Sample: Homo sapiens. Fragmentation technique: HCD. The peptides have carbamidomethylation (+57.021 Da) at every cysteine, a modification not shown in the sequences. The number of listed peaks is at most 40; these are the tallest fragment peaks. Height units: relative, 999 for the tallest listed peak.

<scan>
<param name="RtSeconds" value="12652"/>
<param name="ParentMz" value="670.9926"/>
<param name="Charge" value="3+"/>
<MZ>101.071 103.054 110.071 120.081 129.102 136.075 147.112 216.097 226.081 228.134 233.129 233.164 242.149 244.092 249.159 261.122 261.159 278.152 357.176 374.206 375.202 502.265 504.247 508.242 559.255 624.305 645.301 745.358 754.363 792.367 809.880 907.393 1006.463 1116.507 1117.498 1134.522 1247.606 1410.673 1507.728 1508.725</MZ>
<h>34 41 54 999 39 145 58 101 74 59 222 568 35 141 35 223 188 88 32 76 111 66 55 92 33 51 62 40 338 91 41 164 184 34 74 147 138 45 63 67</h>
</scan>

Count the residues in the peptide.
Residue count: 16.

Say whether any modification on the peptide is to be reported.
No reportable modification.

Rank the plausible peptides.
FLNEPYLQVDFHTEMK - 0.99

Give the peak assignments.
- 101.071: Q immonium
- 110.071: H immonium
- 120.081: F immonium
- 129.102: y1-H2O
- 136.075: Y immonium
- 147.112: y1
- 216.097: internal NE-CO
- 226.081: internal NE-H2O
- 228.134: internal LN
- 233.164: a2
- 242.149: internal LQ
- 244.092: internal NE
- 261.122: y2-NH3
- 261.159: b2
- 278.152: y2
- 357.176: internal LNE
- 374.206: internal PYL
- 375.202: b3
- 502.265: internal PYLQ
- 504.247: b4
- 508.242: y4
- 559.255: y9-NH3^2
- 624.305: y10^2
- 645.301: y5
- 745.358: y12-H2O^2
- 754.363: y12^2
- 792.367: y6
- 809.880: y13-H2O^2
- 907.393: y7
- 1006.463: y8
- 1116.507: y9-H2O
- 1117.498: y9-NH3
- 1134.522: y9
- 1247.606: y10
- 1410.673: y11
- 1507.728: y12
- 1508.725: y12 iso1

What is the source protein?
Galectin-10 (CLC, Q05315), residues 30 to 45.

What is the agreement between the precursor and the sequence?
The calculated value is m/z 670.9925, and the resulting error is +0.1 ppm.

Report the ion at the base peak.
The signal at m/z 120.081 is annotated F immonium: the immonium ion of phenylalanine.

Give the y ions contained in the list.
y1, y2, y4, y5, y6, y7, y8, y9, y10, y11 and y12.